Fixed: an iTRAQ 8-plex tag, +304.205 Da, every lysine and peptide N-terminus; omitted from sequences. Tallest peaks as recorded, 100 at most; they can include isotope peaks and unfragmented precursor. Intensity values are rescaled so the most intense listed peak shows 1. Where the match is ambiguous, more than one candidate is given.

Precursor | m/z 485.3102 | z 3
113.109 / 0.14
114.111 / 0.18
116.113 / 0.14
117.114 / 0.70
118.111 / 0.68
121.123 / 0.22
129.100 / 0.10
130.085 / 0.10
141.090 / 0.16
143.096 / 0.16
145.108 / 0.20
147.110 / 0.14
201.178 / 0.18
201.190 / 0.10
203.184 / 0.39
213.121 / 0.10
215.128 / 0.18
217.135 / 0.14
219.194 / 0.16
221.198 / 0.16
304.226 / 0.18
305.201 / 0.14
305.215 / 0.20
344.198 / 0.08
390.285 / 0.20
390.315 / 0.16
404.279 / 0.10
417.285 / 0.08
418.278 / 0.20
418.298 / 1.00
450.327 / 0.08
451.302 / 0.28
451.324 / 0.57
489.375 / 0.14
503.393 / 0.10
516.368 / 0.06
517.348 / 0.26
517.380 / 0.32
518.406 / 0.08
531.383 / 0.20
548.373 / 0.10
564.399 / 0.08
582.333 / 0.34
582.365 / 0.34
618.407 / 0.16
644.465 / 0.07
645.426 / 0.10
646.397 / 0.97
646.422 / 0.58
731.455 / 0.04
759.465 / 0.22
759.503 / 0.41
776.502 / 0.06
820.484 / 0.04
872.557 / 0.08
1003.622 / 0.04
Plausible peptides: {"IVEILMK": "near certain, 99%"}
PTMs: only the fixed ones
Theoretical neutral mass: 1452.9199 Da
Protein match: Endonuclease III (nth, A0A097QWL1)
Protein positions: 30-36
Neutral mass: 1452.909 Da
Order not shown by the fragments: none
Matched peaks: 418.298 (b(1)), 646.397 (b(3)), 117.114 (reporter ion), 118.111 (reporter ion), 451.324 (y(1)), 759.503 (b(4)), 582.365 (y(2)), 517.380 (b(2)), 305.215 (tag ion), 114.111 (reporter ion), 390.315 (a(1)), 618.407 (a(3)), 116.113 (reporter ion), 113.109 (reporter ion), 489.375 (a(2)), 872.557 (b(5)), 1003.622 (b(6))

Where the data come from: Species of origin: Thermococcus eurythermalis. Cells lysed in urea/thiourea/CHAPS buffer, reduced, alkylated and acetone-precipitated; trypsin digest; 8-plex iTRAQ labelling; SCX fractionation into 20 fractions; nano-LC C18 reversed-phase, TripleTOF 5600, IDA positive mode. Sample details: strain: A501; material: cells; medium: Thermococcales rich medium; time: mid-exponential phase; mixed conditions: pH 4, pH 7 (control), pH 9; genome: CP008887-CP008888. Digestion enzyme: trypsin. Instrument | TripleTOF 5600.